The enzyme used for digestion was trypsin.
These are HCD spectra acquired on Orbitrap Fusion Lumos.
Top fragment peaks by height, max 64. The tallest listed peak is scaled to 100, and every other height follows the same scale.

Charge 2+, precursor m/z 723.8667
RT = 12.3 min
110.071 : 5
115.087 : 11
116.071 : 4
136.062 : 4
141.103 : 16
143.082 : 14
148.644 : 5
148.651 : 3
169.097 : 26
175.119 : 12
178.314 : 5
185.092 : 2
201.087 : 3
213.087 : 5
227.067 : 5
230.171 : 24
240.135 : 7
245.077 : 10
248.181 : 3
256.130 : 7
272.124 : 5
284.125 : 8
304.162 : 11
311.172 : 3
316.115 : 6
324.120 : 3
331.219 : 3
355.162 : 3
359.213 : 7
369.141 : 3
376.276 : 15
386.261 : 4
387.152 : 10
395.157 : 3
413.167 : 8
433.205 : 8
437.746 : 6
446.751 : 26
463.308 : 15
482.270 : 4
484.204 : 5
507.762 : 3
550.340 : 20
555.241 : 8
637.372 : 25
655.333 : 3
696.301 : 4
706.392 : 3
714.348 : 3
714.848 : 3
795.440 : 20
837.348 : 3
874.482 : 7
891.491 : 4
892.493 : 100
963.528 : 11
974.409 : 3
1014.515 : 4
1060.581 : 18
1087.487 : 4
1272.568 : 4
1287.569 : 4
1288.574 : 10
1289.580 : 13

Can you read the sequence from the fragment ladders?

The 2+ precursor ion, m/z 723.8667, has neutral mass 1445.719 Da.

Stepping through the y ions from the C-terminus, beginning from water plus a proton (19.018):
y1 376.276: +357.258 = K(+229.16)
y2 463.308: +87.032 = S
y3 550.340: +87.032 = S
y4 637.372: +87.032 = S
y6 795.440: +158.068 = a gap that may be A + S, or G + T (this step gives no order)
y7 892.493: +97.053 = P
y8 963.528: +71.035 = A
y9 1060.581: +97.053 = P
Subtracting the last y ion from MH+: 386.15 = an unread stretch

b ladder (N-terminus first), start = proton (1.007):
b2 143.082: +142.075 = a mass that would fit A + A
b3 272.124: +129.042 = E
b4 387.152: +115.028 = D
b5 484.204: +97.052 = P
b6 555.241: +71.037 = A

From these steps alone: [gap 142.075]EDPAP[gap 158.068]SSSK(tmt).

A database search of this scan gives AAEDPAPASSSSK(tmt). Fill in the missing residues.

142.075: AA, 142.074 by calculation
158.068: AS, 158.069 by calculation
The peptide's calculated mass is 1445.720 Da.

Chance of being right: 0.99
Fragment matches: 115.09 = a2; 141.10 = internal PA-CO; 143.08 = b2; 169.10 = internal PA; 185.09 = internal DP-CO; 201.09 = internal AE; 213.09 = internal DP; 227.07 = internal ED-H2O; 230.17 = intact tag; 240.14 = internal APA; 245.08 = internal ED; 256.13 = internal PAS; 272.12 = b3; 284.13 = internal DPA; 316.12 = internal AED; 369.14 = b4-H2O; 376.28 = y1; 387.15 = b4; 413.17 = internal AEDP; 437.75 = y7-H2O²⁺; 446.75 = y7²⁺; 463.31 = y2; 482.27 = y8²⁺; 484.20 = b5; 550.34 = y3; 555.24 = b6; 637.37 = y4; 706.39 = y5-H2O; 795.44 = y6; 874.48 = y7-H2O; 892.49 = y7; 963.53 = y8; 1060.58 = y9